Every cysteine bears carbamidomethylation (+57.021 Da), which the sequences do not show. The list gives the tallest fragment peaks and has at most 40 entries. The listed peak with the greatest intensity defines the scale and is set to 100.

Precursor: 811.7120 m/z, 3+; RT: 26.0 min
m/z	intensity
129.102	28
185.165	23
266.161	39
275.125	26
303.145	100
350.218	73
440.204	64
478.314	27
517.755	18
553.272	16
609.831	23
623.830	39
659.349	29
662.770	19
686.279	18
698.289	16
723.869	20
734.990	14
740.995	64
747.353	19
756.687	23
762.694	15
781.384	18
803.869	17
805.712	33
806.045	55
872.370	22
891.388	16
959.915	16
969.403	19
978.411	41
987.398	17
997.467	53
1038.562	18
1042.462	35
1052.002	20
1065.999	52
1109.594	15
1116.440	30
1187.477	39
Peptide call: VLHKSKSEEAHAEDSVMDHHF
Estimated confidence: almost certain, 99%
Calculated monoisotopic mass: 2432.1179 Da
Precursor mass error: -1.5 ppm
Intensity explained: 79%
Protein match: SERPINE1 mRNA-binding protein 1 (SERBP1, Q8NC51)
Species: Homo sapiens
Precursor neutral mass: 2432.114 Da
Stretches of unproven order: V1-L2, S5-E9, S15-D18, H20-F21
Labelled peaks: 303.15 y2, 440.20 y3, 872.37 y7, 987.40 y8, 1116.44 y9, 1187.48 y10, 662.77 y11^2, 698.29 y12^2, 978.41 y17^2, 1042.46 y18^2, 741.00 y19^3, 350.22 b3, 478.31 b4, 1038.56 b9, 1109.59 b10, 623.83 b11^2, 659.35 b12^2, 723.87 b13^2, 781.38 b14^2, 997.47 b18^2, 1066.00 b19^2, 185.17 a2, 805.71 precursor-H2O^3, 806.05 precursor-NH3^3, 266.16 HK internal, 275.13 HH internal

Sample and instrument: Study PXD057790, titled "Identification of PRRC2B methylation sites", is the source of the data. Sampled organism(s): Homo sapiens. Conditions of this sample: strain: HEK 293T; extract: chymotrypsin digest. The proteins were cleaved with chymotrypsin. The mass spectrometer used was Q Exactive, with HCD as the fragmentation method.